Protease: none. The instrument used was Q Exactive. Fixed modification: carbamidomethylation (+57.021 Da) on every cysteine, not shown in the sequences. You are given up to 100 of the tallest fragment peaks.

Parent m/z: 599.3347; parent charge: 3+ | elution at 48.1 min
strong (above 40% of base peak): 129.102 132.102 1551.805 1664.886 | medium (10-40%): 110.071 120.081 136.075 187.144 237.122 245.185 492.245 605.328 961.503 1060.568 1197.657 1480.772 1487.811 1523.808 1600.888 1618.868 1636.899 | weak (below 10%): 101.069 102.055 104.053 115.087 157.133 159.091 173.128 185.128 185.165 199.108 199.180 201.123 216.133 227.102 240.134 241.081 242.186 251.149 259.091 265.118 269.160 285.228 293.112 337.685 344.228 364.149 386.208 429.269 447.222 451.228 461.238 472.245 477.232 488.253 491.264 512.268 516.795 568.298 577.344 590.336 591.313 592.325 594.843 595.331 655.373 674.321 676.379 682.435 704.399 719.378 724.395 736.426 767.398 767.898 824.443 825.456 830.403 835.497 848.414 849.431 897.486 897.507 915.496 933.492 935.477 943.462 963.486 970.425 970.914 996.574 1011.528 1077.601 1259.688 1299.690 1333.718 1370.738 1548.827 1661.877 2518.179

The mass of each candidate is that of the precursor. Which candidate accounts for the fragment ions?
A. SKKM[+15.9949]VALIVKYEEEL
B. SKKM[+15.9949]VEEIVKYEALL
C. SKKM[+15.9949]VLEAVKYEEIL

Select B (SKKM[+15.9949]VEEIVKYEALL).

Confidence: firm
Assigned peaks:
132.102 y1 +L
245.185 y2 +L
736.426 y6
835.497 y7 +V
1077.601 y9 +EI
216.133 b2 +SK
344.228 b3 +K
491.264 b4 +M[+15.9949]
590.336 b5 +V
719.378 b6 +E
848.414 b7 +E
961.503 b8 +I
1060.568 b9 +V
594.843 b10 2+ +K
676.379 b11 2+ +Y
1480.772 b12 +E
1551.805 b13 +A
1664.886 b14 +L
595.331 y10-NH3 2+
199.108 b2-NH3
655.373 b6-CH4SO
830.403 b7-H2O
897.507 b8-CH4SO
472.245 b8-H2O 2+
996.574 b9-CH4SO
1333.718 b11-H2O
1487.811 b13-CH4SO
767.398 b13-H2O 2+
767.898 b13-NH3 2+
1600.888 b14-CH4SO
824.443 b14-NH3 2+
1523.808 a13
1636.899 a14
157.133 AL-CO internal
185.128 AL internal
241.081 EE-H2O internal
259.091 EE internal
265.118 YE-CO internal
293.112 YE internal
364.149 YEA internal
477.232 YEAL internal
492.245 KYEA internal
102.055 imm. E
104.053 imm. M
136.075 imm. Y